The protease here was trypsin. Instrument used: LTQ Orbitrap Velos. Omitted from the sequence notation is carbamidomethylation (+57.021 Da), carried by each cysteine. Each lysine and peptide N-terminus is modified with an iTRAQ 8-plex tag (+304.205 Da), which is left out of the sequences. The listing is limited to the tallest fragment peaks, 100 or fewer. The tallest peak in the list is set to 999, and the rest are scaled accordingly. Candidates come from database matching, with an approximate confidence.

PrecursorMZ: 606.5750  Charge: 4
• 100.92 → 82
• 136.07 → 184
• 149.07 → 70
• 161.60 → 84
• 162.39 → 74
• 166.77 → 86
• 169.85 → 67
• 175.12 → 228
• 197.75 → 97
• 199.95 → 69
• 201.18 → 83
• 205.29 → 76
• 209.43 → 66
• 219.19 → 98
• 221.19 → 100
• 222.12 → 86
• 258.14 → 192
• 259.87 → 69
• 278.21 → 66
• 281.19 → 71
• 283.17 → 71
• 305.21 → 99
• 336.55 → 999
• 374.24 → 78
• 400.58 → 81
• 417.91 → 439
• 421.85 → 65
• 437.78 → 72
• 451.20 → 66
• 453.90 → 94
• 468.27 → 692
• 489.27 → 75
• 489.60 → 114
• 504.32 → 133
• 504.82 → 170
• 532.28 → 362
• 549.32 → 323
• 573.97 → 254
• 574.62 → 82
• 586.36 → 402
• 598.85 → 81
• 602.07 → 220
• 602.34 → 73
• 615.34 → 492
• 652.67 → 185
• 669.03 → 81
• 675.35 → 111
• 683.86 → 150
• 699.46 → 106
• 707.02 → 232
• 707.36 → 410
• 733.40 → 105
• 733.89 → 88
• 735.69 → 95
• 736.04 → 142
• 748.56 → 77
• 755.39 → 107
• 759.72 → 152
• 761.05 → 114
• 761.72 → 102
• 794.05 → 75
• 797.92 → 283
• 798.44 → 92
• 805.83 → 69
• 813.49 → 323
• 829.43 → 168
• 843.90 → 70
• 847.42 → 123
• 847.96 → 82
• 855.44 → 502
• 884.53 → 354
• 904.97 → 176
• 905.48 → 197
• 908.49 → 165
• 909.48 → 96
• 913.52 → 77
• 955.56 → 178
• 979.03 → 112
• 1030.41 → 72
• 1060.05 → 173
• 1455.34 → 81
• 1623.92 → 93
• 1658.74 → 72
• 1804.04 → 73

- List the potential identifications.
  YFVDEVDEDKRPFR
Probability correct: 99%

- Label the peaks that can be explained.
  136.07 -> Y immonium, 161.60 -> y(2)²⁺, 175.12 -> y(1), 336.55 -> y(5)³⁺, 417.91 -> y(7)³⁺, 468.27 -> b(1), 489.27 -> y(9)³⁺, 489.60 -> y(9)³⁺ iso1, 504.32 -> y(5)²⁺, 532.28 -> y(10)³⁺, 602.07 -> parent-H2O⁴⁺, 615.34 -> b(2), 652.67 -> y(13)³⁺, 669.03 -> b(11)³⁺, 675.35 -> y(8)-NH3²⁺, 683.86 -> y(8)²⁺, 733.40 -> y(9)²⁺, 797.92 -> y(10)²⁺, 829.43 -> b(4), 855.44 -> y(11)²⁺, 904.97 -> y(12)²⁺

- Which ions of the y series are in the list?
  y1, y2, y5, y7, y8, y9, y10, y11, y12 and y13.

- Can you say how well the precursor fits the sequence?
  The calculated m/z comes out at 606.5758, for an error of -1.4 ppm.